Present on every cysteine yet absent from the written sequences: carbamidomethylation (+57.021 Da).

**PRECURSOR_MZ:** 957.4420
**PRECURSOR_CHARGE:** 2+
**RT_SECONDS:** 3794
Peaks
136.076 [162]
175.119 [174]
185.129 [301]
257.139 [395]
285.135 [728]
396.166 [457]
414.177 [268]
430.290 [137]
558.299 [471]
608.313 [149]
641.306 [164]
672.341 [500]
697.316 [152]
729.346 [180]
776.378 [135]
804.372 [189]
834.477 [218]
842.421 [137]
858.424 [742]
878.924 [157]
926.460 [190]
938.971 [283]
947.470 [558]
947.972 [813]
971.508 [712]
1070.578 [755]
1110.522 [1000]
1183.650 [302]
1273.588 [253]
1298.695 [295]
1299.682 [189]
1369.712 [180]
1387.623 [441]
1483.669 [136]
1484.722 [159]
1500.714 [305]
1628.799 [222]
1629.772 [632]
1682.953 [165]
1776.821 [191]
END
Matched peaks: 175.119 y1 | 608.313 y5 | 1110.522 y9 | 1273.588 y10 | 1387.623 y11 | 1500.714 y12 | 1629.772 y13 | 1776.821 y14 | 285.135 b2 | 414.177 b3 | 641.306 b5 | 804.372 b6 | 1483.669 y12-NH3 | 396.166 b3-H2O | 257.139 a2 | 776.378 a6 | 136.076 imm(Y)
Best candidate: HFEINYPFEEFQTGR, confident, 99%
Modifications: none | Calculated monoisotopic mass: 1912.8744 Da | Explained intensity: 42% | Backbone bonds with an ion: 8 of 14 | From protein: RE39339p (Pdpr, Q8MQN6) | Protein positions: 468-482 | Organism: Drosophila melanogaster | Stretches of unproven order: P7-E10, F11-G14

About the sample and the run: The analysed material came from Drosophila melanogaster. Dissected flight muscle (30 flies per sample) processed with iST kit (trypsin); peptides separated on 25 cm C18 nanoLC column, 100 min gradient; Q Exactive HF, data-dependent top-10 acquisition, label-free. Experimental condition: material: flight muscle. The proteins had been digested by trypsin. Precursors were fragmented using HCD; instrument: Q Exactive HF.